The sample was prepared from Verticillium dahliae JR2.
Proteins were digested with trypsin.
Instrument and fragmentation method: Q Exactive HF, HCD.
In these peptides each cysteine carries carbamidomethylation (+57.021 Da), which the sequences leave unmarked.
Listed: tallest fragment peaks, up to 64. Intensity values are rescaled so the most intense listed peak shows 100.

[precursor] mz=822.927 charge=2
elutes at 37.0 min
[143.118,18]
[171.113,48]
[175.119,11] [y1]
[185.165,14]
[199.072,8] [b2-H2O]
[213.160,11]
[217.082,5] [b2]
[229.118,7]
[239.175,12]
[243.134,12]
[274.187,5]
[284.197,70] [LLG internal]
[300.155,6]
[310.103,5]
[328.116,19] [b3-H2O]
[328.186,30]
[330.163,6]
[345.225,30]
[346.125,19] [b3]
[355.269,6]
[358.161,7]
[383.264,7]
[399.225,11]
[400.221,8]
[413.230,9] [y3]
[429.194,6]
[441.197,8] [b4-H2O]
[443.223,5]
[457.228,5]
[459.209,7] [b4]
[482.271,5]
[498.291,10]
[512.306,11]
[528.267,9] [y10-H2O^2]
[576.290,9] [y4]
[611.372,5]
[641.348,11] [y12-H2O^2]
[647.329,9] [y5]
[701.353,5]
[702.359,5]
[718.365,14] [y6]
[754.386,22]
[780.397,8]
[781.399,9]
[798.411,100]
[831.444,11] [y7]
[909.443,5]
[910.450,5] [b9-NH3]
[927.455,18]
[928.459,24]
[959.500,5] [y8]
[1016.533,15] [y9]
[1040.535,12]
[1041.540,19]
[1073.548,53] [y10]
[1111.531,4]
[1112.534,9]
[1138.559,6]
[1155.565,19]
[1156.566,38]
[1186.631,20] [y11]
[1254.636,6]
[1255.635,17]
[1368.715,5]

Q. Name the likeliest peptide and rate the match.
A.
#1 ESELLGGQLAAYHTR	99%

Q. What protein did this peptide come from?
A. Cytochrome b-c1 complex subunit 2, mitochondrial (BJF96_g4910, A0A2J8D2Q4), residues 100 to 114.